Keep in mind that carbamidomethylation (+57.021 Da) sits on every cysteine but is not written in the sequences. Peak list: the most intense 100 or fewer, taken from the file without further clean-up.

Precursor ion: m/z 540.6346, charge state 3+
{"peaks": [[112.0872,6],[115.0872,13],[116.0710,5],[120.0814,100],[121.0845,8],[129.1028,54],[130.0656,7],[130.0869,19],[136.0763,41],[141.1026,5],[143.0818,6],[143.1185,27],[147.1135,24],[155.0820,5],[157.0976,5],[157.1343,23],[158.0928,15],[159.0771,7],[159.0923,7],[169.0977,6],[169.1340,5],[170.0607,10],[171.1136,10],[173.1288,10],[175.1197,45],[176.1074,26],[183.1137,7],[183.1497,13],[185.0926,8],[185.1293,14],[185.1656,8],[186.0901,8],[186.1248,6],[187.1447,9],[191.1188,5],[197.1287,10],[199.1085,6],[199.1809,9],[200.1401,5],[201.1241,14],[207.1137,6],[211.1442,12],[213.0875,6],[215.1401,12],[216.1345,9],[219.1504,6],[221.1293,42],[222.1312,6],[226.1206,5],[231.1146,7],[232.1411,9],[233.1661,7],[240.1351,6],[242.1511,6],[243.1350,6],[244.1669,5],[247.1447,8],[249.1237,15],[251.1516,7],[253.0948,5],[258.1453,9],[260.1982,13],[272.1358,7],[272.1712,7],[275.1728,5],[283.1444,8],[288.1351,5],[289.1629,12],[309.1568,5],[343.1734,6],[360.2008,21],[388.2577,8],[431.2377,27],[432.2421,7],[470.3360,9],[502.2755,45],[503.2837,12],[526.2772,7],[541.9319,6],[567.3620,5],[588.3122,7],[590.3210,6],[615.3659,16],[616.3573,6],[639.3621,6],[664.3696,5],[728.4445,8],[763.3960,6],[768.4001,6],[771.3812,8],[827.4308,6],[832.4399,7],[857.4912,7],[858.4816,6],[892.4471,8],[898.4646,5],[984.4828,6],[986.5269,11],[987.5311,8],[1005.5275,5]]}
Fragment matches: immonium R-NH3 at 112.0872, immonium F at 120.0814, immonium F isotope at 121.0845, y1-NH3 at 158.0928, y1 at 175.1197, AGG internal at 186.0901, a2 at 221.1293, a2 isotope at 222.1312, b2-H2O at 231.1146, y2 at 232.1411, GLS-H2O internal at 240.1351, b2 at 249.1237, GLS internal at 258.1453, y3-NH3 at 272.1358, b3-H2O at 288.1351, y3 at 289.1629, y4-NH3 at 343.1734, y4 at 360.2008, y5 at 431.2377, y5 isotope at 432.2421, y6 at 502.2755, y6 isotope at 503.2837, y7 at 615.3659, y8 at 728.4445, b7 at 763.3960, y9 at 857.4912, b8 at 892.4471, y10 at 986.5269, y10 isotope at 987.5311, b9 at 1005.5275
Proposed peptide: FTGLSKEELLAAAGGR (prob. 0.99)
Modifications: none; Molecular formula: C71H118N20O23; Backbone bonds with an ion: 11 of 15; Protein's organism: Cavia porcellus; Neutral mass: 1618.882 Da; Order taken from the database: F1-T2, G3-K6

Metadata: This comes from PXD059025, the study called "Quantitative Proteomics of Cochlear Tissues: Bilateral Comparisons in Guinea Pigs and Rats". Species listed for the study: Rattus norvegicus and Cavia porcellus. The protein sample was treated with trypsin for digestion. Setup: Q Exactive, HCD.